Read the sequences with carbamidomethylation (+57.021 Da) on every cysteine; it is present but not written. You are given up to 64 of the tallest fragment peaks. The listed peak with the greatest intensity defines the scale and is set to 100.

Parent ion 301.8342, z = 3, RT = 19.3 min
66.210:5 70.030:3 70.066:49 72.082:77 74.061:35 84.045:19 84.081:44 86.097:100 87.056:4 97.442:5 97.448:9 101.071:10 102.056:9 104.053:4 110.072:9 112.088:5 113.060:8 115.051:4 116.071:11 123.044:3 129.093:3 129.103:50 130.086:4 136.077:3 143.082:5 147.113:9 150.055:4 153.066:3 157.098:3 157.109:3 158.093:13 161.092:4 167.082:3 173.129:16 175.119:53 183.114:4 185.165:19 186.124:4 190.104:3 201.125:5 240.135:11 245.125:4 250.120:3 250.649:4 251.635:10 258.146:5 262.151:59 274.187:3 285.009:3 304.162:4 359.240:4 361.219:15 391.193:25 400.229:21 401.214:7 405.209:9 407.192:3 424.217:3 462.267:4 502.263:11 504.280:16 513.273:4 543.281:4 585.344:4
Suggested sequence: KEPSTVSR
Confidence in the match: very strong, 98%
Elemental formula: C37H66N12O14
Calculated mass: 902.4821 Da
Error: -1.5 ppm
Intensity explained: 48%
Backbone bonds with an ion: 5 of 7
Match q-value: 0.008
Protein's organism: Mus musculus
Precursor neutral mass: 902.481 Da
Order not shown by the fragments: K1-E2, P3-S4
Interpreted peaks:
66.210 5 unassigned
70.030 3 unassigned
70.066 49 Imm-P
72.082 77 Imm-V
74.061 35 Imm-T
84.045 19 Imm-E-H2O
84.081 44 Imm-K-NH3
86.097 100 unassigned
87.056 4 unassigned
97.442 5 unassigned
97.448 9 unassigned
101.071 10 unassigned
102.056 9 Imm-E
104.053 4 unassigned
110.072 9 unassigned
112.088 5 Imm-R-NH3
113.060 8 unassigned
115.051 4 unassigned
116.071 11 unassigned
123.044 3 unassigned
129.093 3 unassigned
129.103 50 unassigned
130.086 4 unassigned
136.077 3 unassigned
143.082 5 unassigned
147.113 9 unassigned
150.055 4 unassigned
153.066 3 unassigned
157.098 3 unassigned
157.109 3 y_1-H2O
158.093 13 y_1-NH3
161.092 4 unassigned
167.082 3 unassigned
173.129 16 unassigned
175.119 53 y_1
183.114 4 unassigned
185.165 19 unassigned
186.124 4 unassigned
190.104 3 unassigned
201.125 5 unassigned
240.135 11 b_2-H2O
245.125 4 y_2-NH3
250.120 3 unassigned
250.649 4 unassigned
251.635 10 unassigned
258.146 5 b_2
262.151 59 y_2
274.187 3 unassigned
285.009 3 unassigned
304.162 4 unassigned
359.240 4 unassigned
361.219 15 y_3
391.193 25 unassigned
400.229 21 unassigned
401.214 7 unassigned
405.209 9 unassigned
407.192 3 unassigned
424.217 3 b_4-H2O
462.267 4 y_4
502.263 11 unassigned
504.280 16 unassigned
513.273 4 unassigned
543.281 4 b_5
585.344 4 unassigned

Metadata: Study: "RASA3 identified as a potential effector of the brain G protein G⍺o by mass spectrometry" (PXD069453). The sample was sourced from Mus musculus. The sample: material: whole brain lysate immunoprecipitate; treatment: control IgG IP; extract: gel plug in-gel tryptic digest. The proteins were cleaved with trypsin. Instrument: Q Exactive Plus; fragmentation: HCD.